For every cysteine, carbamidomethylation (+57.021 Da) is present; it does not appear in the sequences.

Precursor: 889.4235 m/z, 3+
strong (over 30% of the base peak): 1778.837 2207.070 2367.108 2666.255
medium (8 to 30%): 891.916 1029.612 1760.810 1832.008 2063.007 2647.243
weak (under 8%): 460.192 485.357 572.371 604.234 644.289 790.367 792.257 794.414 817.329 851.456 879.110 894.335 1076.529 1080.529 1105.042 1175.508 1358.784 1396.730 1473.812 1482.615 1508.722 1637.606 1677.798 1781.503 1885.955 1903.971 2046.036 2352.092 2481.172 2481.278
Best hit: EGICGSCAMNIDGGNTLACLSPIKK
How sure: 60%
Also possible: nothing close
Measured neutral mass: 2665.249 Da
Fragment assignments:
mz,ion
572.37,y5
1029.61,y9
2063.01,y19
2207.07,y21
2367.11,y22
460.19,b4
604.23,b6
1637.61,b16
1885.96,y18-NH3
2666.26,prec

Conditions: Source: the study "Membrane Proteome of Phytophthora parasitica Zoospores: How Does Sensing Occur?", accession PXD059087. This sample is of Phytophthora nicotianae origin. Sample conditions: material: zoospore flagella membrane fraction; time: zoospore stage; medium: V8 liquid medium, then 2% water agar for 7 days, zoospores released in water; extract: membrane-enriched (Mem-PER), SDS-PAGE gel band in-gel tryptic digest. Cleavage enzyme: trypsin. Which instrument? timsTOF Pro.